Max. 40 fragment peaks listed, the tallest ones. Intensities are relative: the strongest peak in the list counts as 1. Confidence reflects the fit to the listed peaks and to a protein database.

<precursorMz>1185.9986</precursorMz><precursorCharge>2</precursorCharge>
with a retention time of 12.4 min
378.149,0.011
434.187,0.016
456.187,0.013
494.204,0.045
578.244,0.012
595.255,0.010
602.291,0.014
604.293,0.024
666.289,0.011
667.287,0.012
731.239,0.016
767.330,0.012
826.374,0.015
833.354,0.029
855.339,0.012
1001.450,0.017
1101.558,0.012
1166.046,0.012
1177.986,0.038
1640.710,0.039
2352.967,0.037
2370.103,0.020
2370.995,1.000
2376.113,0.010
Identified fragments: y4 at 434.187, y6 at 604.293, y8 at 833.354, y10 at 1001.450, b5 at 494.204, b6 at 595.255, b7 at 666.289, b8 at 767.330, y12-NH3²⁺ at 578.244, prec at 2370.995
Matches:
* SMGFATATSEESGNPADNAVDGDK (strong)
Chemical formula: C95H147N27O42S
Precursor error: -3.8 ppm
Intensity explained: 82%
Backbone bonds with an ion: 8 of 23

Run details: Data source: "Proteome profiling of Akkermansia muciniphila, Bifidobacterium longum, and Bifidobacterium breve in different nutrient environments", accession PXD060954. The sample material stems from Akkermansia muciniphila ATCC BAA-835. Recorded for this sample: strain: ATCC BAA-835; treatment: monoculture; medium: BHI base medium; material: cell pellet; time: 24 h. Protease used: trypsin. Spectra from timsTOF Pro.